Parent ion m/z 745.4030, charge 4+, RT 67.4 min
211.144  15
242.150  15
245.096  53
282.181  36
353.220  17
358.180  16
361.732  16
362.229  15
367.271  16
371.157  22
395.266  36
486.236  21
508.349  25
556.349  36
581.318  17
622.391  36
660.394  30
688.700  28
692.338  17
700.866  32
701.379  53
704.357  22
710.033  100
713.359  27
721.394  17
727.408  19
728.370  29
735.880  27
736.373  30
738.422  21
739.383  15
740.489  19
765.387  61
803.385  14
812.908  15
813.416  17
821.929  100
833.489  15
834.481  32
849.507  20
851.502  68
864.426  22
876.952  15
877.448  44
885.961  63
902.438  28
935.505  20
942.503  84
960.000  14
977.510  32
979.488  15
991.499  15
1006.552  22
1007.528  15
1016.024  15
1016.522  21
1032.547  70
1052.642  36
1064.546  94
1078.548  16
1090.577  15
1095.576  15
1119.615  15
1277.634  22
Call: IPALLNTQPM[Oxidation]LQLEYTATDRHPQALK
Assignment confidence: 0.98
Mods: oxidation on M10
Chemical formula: C132H216N36O40S
Theoretical neutral mass: 2977.5695 Da
Precursor mass error: +4.5 ppm
Cleavages seen: 14 of 25
Protein: Fatty acid synthase (Fasn, P19096)
Location: 1251-1276
Residues the ladder does not order: I1-P2, T7-Q8, Y15-D19, R20-H21, P22-K26
Fragment annotation: 556.35 is y5, 849.51 is y7, 700.87 is y12(2+), 765.39 is y13(2+), 821.93 is y14(2+), 885.96 is y15(2+), 942.50 is y16(2+), 1016.02 is y17(2+), 1064.55 is y18(2+), 710.03 is y18(3+), 211.14 is b2, 282.18 is b3, 395.27 is b4, 508.35 is b5, 622.39 is b6, 851.50 is b8, 1095.58 is b10, 813.42 is y14-NH3(2+), 876.95 is y15-H2O(2+), 877.45 is y15-NH3(2+), 1032.55 is y18-CH4SO(2+), 833.49 is b8-H2O, 367.27 is a4, 242.15 is int LQ, 245.10 is int PM[Oxidation], 358.18 is int PM[Oxidation]L, 486.24 is int QPM[Oxidation]L, 728.37 is int PM[Oxidation]LQLE, 1016.52 is y17(2+)+i

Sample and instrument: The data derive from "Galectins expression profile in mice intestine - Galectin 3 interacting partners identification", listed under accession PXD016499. The sample under study is from Mus musculus. The study asks whether glycolipid- and galectin-driven (GL-Lect) endocytosis operates in mouse intestinal enterocytes. Galectins in jejunum enterocyte lysates were enriched with lactose beads and identified by MS. His-tagged galectin-3 bound to jejunum (versus PBS alone) was pulled down with Ni-NTA to identify its binding partners. Experimental condition: strain: C57BL/6; material: jejunum enterocytes. Proteins were cut into peptides with trypsin. Frag. method: HCD.